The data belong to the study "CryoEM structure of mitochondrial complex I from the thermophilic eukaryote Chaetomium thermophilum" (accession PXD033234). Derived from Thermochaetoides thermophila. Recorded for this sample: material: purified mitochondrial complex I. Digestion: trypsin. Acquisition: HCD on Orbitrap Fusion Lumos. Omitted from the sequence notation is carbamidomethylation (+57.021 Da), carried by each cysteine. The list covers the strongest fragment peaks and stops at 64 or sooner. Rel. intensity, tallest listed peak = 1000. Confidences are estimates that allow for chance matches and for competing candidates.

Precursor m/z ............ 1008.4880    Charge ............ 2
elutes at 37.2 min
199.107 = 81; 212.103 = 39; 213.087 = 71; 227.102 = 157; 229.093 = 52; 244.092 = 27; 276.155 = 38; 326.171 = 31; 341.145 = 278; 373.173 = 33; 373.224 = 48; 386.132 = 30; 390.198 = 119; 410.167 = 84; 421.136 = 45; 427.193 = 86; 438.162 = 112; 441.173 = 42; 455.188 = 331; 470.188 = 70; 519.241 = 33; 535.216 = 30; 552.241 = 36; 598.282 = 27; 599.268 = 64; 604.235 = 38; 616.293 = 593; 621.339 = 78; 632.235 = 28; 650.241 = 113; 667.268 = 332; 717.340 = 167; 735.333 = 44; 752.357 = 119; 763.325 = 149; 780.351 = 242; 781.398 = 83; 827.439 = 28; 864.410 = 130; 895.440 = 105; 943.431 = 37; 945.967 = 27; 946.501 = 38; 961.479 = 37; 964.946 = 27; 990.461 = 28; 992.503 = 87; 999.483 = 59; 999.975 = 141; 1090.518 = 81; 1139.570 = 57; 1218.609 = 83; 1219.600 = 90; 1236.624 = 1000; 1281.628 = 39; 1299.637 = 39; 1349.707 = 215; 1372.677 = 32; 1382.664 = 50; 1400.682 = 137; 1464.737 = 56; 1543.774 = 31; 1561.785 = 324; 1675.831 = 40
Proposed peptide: PENNPDIPFKFTPENEK, probability 99%
Elemental formula: C91H134N22O30
Calculated mass: 2014.9636 Da
Mass error: -1.1 ppm
Matched intensity: 91%
Backbone bonds with an ion: 14 of 16
Protein match: Uncharacterized protein (CTHT_0052320, G0SDM6)
Taxon: Chaetomium thermophilum
Peptide ends: one end was not made by the enzyme
Annotation: 199.107 is a2 | 212.103 is internal NP | 213.087 is internal PD | 227.102 is b2 | 229.093 is internal NN | 244.092 is internal EN | 276.155 is y2 | 326.171 is internal PDI | 341.145 is b3 | 373.173 is y3-17 | 373.224 is internal PFK | 390.198 is y3 | 427.193 is a4 | 438.162 is b4-17 | 441.173 is internal NNPD | 455.188 is b4 | 470.188 is internal PENE | 519.241 is y4 | 535.216 is b5-17 | 552.241 is b5 | 598.282 is y5-18 | 599.268 is y5-17 | 616.293 is y5 | 621.339 is internal PFKFT | 650.241 is b6-17 | 667.268 is b6 | 717.340 is y6 | 752.357 is a7 | 763.325 is b7-17 | 780.351 is b7 | 781.398 is y13(2+) | 864.410 is y7 | 895.440 is y15(2+) | 992.503 is y8 | 999.483 is p-18(2+) | 999.975 is p-17(2+) | 1139.570 is y9 | 1218.609 is y10-18 | 1219.600 is y10-17 | 1236.624 is y10 | 1281.628 is b11-18 | 1299.637 is b11 | 1349.707 is y11 | 1382.664 is b12-18 | 1400.682 is b12 | 1464.737 is y12 | 1543.774 is y13-18 | 1561.785 is y13 | 1675.831 is y14